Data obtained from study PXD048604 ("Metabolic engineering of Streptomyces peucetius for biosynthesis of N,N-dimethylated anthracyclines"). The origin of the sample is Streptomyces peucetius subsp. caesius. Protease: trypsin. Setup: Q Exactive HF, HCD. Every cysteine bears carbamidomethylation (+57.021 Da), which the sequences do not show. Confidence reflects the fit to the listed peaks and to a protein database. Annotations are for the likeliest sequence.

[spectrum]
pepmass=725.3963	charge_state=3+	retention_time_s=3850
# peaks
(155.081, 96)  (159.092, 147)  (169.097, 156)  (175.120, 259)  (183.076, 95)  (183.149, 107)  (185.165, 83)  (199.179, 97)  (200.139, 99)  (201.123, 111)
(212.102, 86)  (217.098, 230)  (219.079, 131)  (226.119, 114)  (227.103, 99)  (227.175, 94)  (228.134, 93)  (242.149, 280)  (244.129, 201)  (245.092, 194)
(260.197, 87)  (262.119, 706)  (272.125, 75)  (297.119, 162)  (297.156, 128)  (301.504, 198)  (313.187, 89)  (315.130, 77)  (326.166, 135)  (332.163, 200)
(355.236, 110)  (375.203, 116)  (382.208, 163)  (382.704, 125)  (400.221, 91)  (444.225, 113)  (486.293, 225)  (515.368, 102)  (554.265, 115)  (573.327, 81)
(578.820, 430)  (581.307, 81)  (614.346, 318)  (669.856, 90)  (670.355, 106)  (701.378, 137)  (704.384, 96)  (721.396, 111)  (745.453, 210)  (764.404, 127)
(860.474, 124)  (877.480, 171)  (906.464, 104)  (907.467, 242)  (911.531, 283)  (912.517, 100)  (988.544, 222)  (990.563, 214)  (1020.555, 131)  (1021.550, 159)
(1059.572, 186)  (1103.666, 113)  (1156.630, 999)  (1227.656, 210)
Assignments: y11 = 1156.630, b2 = 262.119, y11^2+ = 578.820, y12^2+ = 614.346, y1 = 175.120, y9 = 988.544, y6 = 745.453, y12 = 1227.656, internal-LSM = 332.163, b2-NH3 = 245.092, y10 = 1059.572, internal-QAP = 297.156, y7 = 860.474, b3 = 375.203, internal-PAG = 226.119, b4-H2O = 444.225, internal-LLQ = 355.236, y13-NH3^2+ isotope = 670.355, y4 = 515.368, y13-NH3^2+ = 669.856, internal-LQA = 313.187, internal-AGAD = 315.130
Peptide candidates:
1. FNLSMLLQAPAGADTEKLVR, 99%
Cleavages seen: 10 of 19